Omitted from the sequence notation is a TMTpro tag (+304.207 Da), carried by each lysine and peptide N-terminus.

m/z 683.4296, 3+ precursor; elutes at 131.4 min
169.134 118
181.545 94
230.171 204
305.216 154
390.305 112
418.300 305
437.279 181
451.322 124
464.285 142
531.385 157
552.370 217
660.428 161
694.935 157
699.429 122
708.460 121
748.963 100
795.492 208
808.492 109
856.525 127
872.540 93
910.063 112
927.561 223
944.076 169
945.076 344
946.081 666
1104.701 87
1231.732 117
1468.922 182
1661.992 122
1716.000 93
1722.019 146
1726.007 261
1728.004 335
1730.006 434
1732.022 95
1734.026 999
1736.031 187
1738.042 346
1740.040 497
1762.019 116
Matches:
#1 LIEGRAPVISGVTK [99%]
Modified residues: only the fixed ones
Mass error: +0.9 ppm
Matched intensity: 32%
Bond coverage: 10 of 13
Protein: Tubulin polymerization-promoting protein (Tppp, Q7TQD2)
Organism: Mus musculus
Neutral mass: 2047.267 Da
Order not shown by the fragments: G4-R5, P7-I9
Peak annotations: {"tag ion": 305.216, "a1": 390.305, "b1": 418.300, "b5^2": 437.279, "y1": 451.322, "b6-NH3^2": 464.285, "b2": 531.385, "y2": 552.370, "b3": 660.428, "y11^2": 694.935, "b11^2": 699.429, "y4": 708.460, "b12^2": 748.963, "y5": 795.492, "b5-NH3": 856.525, "b6-NH3": 927.561, "y8": 1104.701}

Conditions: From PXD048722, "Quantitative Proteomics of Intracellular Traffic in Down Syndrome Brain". The biological source of the sample is Mus musculus. Proteins were subjected to digestion with trypsin. Instrument of acquisition: Orbitrap Fusion.